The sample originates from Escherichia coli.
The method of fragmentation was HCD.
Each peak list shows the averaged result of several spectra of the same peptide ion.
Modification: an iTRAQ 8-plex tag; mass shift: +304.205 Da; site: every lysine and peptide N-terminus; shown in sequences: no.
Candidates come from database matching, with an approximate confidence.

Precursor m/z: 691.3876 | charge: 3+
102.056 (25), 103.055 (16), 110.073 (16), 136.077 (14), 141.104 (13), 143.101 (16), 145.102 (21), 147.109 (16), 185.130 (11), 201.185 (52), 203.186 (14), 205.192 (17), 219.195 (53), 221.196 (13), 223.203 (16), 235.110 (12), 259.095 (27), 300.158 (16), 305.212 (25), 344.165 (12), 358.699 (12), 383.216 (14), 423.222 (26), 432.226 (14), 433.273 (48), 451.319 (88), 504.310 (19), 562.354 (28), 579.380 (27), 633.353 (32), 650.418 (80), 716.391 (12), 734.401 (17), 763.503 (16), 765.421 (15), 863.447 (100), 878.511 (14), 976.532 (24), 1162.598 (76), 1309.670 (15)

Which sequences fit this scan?
QAETEIADFIAQK [secure]

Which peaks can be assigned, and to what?
102.056 = imm. E | 185.130 = int. IA | 300.158 = int. IAD | 305.212 = tag ion | 433.273 = b(1) | 451.319 = y(1) | 504.310 = b(2) | 562.354 = y(2)-NH3 | 579.380 = y(2) | 633.353 = b(3) | 650.418 = y(3) | 716.391 = b(4)-H2O | 734.401 = b(4) | 763.503 = y(4) | 863.447 = b(5) | 976.532 = b(6) | 1162.598 = b(8) | 1309.670 = b(9)

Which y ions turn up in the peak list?
y1, y2, y3 and y4.

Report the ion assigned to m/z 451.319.
The ion at m/z 451.319 is y(1), corresponding to the last residue (K), charge 1+.

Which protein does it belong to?
Protein GnsA (gnsA, P0AC92), residues 9 to 21.

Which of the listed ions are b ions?
b1, b2, b3, b4, b5, b6, b8 and b9.